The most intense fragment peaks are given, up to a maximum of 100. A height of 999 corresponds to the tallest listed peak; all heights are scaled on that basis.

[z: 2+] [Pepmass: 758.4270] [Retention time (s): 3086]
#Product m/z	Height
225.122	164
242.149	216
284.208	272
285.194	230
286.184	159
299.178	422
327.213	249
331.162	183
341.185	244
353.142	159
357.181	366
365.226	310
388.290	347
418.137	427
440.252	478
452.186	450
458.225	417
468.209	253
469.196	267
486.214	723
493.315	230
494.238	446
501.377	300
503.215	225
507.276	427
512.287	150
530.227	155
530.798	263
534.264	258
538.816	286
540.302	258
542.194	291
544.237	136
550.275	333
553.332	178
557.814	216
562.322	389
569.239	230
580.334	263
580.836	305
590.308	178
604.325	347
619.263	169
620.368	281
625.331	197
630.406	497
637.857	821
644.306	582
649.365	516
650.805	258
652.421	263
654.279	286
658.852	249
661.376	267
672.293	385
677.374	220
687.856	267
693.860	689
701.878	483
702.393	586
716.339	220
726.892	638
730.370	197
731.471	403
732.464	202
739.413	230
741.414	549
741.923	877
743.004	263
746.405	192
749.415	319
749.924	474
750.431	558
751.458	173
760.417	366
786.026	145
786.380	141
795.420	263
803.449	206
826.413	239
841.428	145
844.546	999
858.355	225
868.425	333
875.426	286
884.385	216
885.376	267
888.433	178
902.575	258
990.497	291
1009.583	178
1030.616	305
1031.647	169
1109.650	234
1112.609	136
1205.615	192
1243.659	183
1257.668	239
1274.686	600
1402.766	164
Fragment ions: y3 +LKK (388.29) | y4 +L (501.38) | y5 +E (630.41) | y6 +T (731.47) | y7 +L (844.55) | y8 +W (1030.62) | y9++ +E (580.33) | y10 +D (1274.69) | y10++ (637.86) | y11 +Q (1402.77) | y11++ (701.88) | b2 +LQ (242.15) | b3 +D (357.18) | b4 +E (486.21) | b5 +W (672.29) | y10-NH3 (1257.67) | b2-NH3 (225.12) | b4-H2O (468.21) | b4-NH3 (469.20) | b5-H2O (654.28) | b7-H2O (868.43) | a4 (458.23) | a5 (644.31) | precursor-H2O++ (749.42) | precursor-NH3++ (749.92) | int. DEWL (544.24) | y9++ iso1 (580.84) | precursor-NH3++ iso1 (750.43)
Candidate: LQDEWLTELLKK (0.99)
Elemental formula: C70H114N16O21 | Calculated monoisotopic mass: 1514.8344 Da | Matched intensity: 36% | Cleavages seen: 9 of 11 | Order not shown by the fragments: L10-K12

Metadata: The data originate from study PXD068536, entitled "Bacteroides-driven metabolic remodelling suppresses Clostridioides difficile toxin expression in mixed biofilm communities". The sample under study is from Phocaeicola dorei CL02T00C15. Experimental condition: strain: CL02T00C15; medium: SAB+ broth. The digesting enzyme was trypsin. Acquisition was done on timsTOF Pro.